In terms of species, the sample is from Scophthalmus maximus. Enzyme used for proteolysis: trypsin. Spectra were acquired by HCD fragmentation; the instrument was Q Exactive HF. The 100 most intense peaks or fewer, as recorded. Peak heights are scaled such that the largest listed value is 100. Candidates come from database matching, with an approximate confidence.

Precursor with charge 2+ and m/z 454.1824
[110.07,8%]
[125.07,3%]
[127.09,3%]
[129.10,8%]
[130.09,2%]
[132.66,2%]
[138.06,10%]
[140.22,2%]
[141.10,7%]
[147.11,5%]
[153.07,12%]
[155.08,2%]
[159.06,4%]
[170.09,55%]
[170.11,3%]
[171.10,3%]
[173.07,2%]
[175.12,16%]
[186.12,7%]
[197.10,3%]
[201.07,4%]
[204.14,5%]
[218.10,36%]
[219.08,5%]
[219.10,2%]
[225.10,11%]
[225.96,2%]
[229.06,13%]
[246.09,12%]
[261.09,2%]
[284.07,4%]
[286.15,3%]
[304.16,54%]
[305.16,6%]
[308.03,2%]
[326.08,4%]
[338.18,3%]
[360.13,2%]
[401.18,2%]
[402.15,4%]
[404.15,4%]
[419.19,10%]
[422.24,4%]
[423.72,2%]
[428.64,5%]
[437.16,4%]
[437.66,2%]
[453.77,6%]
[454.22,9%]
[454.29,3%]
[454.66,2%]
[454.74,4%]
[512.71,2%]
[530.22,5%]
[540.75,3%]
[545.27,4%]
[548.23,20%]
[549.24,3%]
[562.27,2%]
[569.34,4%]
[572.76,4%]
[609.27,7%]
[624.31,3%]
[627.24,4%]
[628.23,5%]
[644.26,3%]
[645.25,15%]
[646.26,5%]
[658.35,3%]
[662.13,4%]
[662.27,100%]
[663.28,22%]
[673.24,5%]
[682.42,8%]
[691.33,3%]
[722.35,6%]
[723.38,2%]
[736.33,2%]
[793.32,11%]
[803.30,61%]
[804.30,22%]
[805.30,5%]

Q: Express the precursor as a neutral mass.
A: 906.350 Da, obtained as 2 × (m/z − 1.00728).

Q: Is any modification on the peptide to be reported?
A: No modifications to list.

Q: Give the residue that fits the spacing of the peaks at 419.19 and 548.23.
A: Taking the difference yields 129.04, in agreement with glutamate (E), residue mass 129.04.

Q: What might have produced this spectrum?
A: NMNEDER (prob. 99%)

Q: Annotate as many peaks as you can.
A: 175.12 [y1] | 218.10 [a2] | 219.10 [a2 13C] | 229.06 [b2-NH3] | 246.09 [b2] | 286.15 [y2-H2O] | 304.16 [y2] | 305.16 [y2 13C] | 360.13 [b3] | 401.18 [y3-H2O] | 419.19 [y3] | 530.22 [y4-H2O] | 548.23 [y4] | 644.26 [y5-H2O] | 645.25 [y5-NH3] | 646.26 [y5-NH3 13C] | 662.27 [y5] | 663.28 [y5 13C] | 793.32 [y6]

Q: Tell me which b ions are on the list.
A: b2 and b3.

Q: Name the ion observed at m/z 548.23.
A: mz=548.23; ion=y4; description=the last 4 residues (EDER), charge 1+

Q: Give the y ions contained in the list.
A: y1, y2, y3, y4, y5 and y6.

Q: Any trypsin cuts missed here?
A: No, none.